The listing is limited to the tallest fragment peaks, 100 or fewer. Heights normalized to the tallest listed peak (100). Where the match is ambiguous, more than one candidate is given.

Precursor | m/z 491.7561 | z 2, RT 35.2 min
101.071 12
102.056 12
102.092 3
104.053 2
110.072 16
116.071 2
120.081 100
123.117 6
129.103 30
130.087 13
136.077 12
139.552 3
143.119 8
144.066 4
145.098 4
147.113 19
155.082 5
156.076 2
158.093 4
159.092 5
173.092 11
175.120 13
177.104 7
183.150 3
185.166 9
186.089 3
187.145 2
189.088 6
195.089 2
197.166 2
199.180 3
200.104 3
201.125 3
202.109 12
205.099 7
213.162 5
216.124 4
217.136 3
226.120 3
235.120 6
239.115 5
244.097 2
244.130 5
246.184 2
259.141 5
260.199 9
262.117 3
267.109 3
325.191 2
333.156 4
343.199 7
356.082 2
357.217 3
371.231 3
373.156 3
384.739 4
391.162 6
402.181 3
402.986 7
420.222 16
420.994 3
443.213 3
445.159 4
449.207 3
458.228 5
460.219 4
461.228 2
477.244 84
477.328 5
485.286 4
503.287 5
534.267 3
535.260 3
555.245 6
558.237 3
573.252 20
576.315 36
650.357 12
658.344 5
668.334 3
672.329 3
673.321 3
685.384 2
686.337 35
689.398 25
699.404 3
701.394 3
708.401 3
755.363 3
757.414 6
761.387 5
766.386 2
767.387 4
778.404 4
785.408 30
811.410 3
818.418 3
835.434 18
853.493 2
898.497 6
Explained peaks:
147.113: y1
260.199: y2
503.287: y4
650.357: y5
778.404: y6
835.434: y7
205.099: b2
333.156: b3
129.103: y1-H2O
130.087: y1-NH3
371.231: y3-H2O
761.387: y6-NH3
818.418: y7-NH3
177.104: a2
373.156: internal-FNE-H2O
391.162: internal-FNE
101.071: imm Q
102.056: imm E
120.081: imm F
Rank 1: FGQFNEIK (high, 99%)
Mass error: +5.8 ppm; Intensity explained: 32%; Protein's organism: Saccharomyces cerevisiae; Measured neutral mass: 981.498 Da; Order not shown by the fragments: N5-E6

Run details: Sample from Saccharomyces cerevisiae. Sample conditions: material: mitochondria; genotype: wild type; method: Orbitrap Exploris 480, DDA positive mode. The peptides come from proteins digested with trypsin. Fragmentation used: HCD.